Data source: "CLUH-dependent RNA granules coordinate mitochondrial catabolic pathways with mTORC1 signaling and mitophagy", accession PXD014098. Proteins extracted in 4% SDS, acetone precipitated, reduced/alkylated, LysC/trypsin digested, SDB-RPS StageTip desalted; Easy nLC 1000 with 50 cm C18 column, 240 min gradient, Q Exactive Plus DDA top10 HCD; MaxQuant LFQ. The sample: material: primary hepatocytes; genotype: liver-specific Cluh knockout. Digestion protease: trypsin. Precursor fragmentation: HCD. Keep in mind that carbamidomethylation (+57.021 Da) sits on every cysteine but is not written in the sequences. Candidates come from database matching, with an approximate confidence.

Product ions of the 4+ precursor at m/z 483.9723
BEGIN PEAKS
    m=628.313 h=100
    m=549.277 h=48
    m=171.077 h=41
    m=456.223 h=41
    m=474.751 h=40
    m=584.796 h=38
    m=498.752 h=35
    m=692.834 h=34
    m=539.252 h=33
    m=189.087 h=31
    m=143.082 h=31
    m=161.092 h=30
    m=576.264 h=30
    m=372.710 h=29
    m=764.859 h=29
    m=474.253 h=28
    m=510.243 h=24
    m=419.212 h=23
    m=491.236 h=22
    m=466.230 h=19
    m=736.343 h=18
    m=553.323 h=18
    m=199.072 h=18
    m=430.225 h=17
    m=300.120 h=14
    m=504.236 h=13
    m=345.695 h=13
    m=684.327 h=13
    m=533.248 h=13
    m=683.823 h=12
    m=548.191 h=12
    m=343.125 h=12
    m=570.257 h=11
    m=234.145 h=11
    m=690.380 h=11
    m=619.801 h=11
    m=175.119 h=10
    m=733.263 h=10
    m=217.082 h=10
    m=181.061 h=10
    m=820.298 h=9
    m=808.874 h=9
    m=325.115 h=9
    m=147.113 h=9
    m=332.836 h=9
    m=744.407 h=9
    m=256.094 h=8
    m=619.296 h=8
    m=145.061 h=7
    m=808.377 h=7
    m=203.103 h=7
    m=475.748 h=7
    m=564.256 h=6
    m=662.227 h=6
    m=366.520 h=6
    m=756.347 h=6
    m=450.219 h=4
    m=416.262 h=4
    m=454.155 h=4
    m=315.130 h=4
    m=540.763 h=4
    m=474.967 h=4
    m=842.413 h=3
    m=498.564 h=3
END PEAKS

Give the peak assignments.
y1 at 175.119, y7 at 744.407, y7^2+ at 372.710, y8^2+ at 430.225, y9^2+ at 498.752, y9^3+ at 332.836, y10^2+ at 549.277, y10^3+ at 366.520, y11^2+ at 584.796, y12^2+ at 628.313, y12^3+ at 419.212, y13^2+ at 692.834, y14^2+ at 736.343, y14^3+ at 491.236, y15^2+ at 764.859, y15^3+ at 510.243, y16^2+ at 808.377, y16^3+ at 539.252, b2 at 189.087, y5-NH3 at 553.323, y8-NH3 at 842.413, y10-NH3^2+ at 540.763, y12-NH3^2+ at 619.801, y13-H2O^2+ at 683.823, y13-NH3^2+ at 684.327, y15-NH3^2+ at 756.347, b2-H2O at 171.077, b3-H2O at 300.120, a2 at 161.092, int(SG) at 145.061, int(ES-H2O) at 199.072, int(ES) at 217.082, y16^2+ M+1 at 808.874

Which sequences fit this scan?
1. STESGSESATHDSSAPRAR | 0.99

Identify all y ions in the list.
y1, y7, y8, y9, y10, y11, y12, y13, y14, y15 and y16.

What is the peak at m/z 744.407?
That peak, m/z 744.407, is y7: the last 7 residues (SSAPRAR), charge 1+.